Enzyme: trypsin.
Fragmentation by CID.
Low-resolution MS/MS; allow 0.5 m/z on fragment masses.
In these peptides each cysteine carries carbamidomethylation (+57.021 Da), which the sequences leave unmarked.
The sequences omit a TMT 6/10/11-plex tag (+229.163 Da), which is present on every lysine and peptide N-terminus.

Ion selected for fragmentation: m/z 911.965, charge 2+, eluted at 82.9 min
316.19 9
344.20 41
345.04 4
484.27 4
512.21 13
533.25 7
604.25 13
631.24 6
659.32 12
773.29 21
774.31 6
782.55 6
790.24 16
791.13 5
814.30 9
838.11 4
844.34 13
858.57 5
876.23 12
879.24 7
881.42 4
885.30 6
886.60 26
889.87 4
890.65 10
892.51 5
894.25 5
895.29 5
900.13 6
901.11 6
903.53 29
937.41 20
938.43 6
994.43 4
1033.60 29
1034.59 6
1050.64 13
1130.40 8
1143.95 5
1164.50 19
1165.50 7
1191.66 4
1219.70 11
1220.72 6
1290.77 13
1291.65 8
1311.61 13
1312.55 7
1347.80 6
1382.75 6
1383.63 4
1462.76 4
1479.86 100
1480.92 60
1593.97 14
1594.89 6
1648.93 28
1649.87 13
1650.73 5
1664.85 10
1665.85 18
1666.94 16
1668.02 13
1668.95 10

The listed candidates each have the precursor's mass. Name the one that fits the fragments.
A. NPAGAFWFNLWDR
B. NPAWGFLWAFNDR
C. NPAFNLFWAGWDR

Choice C (NPAFNLFWAGWDR). The b and y ions that match come to 7 for A, 6 for B and 19 for C.

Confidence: 99%
Fragment annotation: 533.25 y4; 604.25 y5; 790.24 y6; 937.41 y7; 1050.64 y8; 1164.50 y9; 1311.61 y10; 1382.75 y11; 1479.86 y12; 344.20 b1; 512.21 b3; 659.32 b4; 886.60 b6; 1033.60 b7; 1219.70 b8; 1290.77 b9; 1347.80 b10; 1648.93 b12; 1462.76 y12-NH3; 316.19 a1; 484.27 a3; 631.24 a4; 858.57 a6; 1191.66 a8; 773.29 b5 or y6-NH3; 791.13 y6 iso1; 938.43 y7 iso1; 1034.59 b7 iso1; 1165.50 y9 iso1; 1220.72 b8 iso1; 1291.65 b9 iso1; 1312.55 y10 iso1; 1383.63 y11 iso1; 1480.92 y12 iso1; 1649.87 b12 iso1